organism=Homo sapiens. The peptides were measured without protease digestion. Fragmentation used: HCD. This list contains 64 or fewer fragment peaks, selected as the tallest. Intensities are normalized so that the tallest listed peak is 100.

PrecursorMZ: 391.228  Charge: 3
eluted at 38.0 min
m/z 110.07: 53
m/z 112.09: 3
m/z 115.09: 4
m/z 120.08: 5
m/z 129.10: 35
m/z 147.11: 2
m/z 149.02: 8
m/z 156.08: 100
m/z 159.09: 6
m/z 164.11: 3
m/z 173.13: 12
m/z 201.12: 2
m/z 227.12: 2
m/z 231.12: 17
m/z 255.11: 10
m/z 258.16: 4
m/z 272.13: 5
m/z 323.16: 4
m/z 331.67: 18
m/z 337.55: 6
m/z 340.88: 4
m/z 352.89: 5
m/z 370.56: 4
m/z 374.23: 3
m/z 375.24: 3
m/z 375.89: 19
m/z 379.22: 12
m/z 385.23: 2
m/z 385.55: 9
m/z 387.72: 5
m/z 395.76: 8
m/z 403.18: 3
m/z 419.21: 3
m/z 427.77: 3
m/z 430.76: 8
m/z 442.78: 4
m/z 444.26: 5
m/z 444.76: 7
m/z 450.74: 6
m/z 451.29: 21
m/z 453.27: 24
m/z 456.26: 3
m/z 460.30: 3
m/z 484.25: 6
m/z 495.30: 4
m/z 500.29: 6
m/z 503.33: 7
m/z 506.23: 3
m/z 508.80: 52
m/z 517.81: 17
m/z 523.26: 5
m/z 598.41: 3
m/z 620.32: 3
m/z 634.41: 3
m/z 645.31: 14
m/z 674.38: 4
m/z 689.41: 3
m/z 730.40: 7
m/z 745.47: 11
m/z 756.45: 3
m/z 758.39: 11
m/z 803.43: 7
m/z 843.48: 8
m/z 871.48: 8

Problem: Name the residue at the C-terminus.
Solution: Histidine [H].

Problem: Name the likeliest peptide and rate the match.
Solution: DRFSRILKH [99%]

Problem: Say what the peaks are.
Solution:
ion	m/z
y1	156.08
y8^3	352.89
b2	272.13
b3	419.21
b4	506.23
b5^2	331.67
b7^2	444.76
b8^2	508.80
b2-NH3	255.11
b5-NH3	645.31
b5-NH3^2	323.16
b6-NH3	758.39
b7-NH3	871.48
b8-NH3^2	500.29
p-H2O^3	385.23
p-NH3^3	385.55
immonium H	110.07
immonium R-NH3	112.09
immonium F	120.08